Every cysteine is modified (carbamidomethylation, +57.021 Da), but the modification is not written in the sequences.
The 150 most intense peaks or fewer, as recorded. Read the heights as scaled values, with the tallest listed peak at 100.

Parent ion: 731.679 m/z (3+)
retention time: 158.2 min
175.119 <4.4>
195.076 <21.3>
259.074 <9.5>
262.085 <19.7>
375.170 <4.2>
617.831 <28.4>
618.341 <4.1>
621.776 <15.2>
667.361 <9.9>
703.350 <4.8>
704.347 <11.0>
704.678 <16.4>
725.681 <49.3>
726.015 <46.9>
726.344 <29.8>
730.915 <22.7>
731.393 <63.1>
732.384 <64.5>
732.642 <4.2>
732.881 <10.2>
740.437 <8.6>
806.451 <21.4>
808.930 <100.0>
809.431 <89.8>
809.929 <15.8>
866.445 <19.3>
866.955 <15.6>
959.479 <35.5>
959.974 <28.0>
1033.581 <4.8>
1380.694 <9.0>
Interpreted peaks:
175.119,y1 +R
617.831,y11(2+)
667.361,y12(2+) +V
808.930,y14(2+) +PW
866.445,y15(2+) +D
959.479,y17(2+) +GE
259.074,b2-NH3
725.681,precursor-H2O(3+)
726.015,precursor-H2O(3+) 13C
726.344,precursor-H2O(3+) 13C2
809.431,y14(2+) 13C
809.929,y14(2+) 13C2
866.955,y15(2+) 13C
959.974,y17(2+) 13C
Top hit: QM[Oxidation]GEDPWVAITARYPEGTR
Chance of being right: 0.90
Chemical formula: C95H145N27O31S
Calculated monoisotopic mass: 2192.0321 Da
Cleavages seen: 6 of 18
Protein: 30S ribosomal protein S1 (rpsA, Q88M03)
Location: 279-297
Species: Pseudomonas putida

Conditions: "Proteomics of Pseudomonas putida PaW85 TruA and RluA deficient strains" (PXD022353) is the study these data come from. Organism of origin: Pseudomonas putida KT2440. Experimental condition: strain: PaW85 (KT2440 isogenic); material: whole cells; genotype: wild type; medium: M9 glucose + casamino acids; time: mid-log phase. Protease used: trypsin. The instrument was LTQ Orbitrap XL.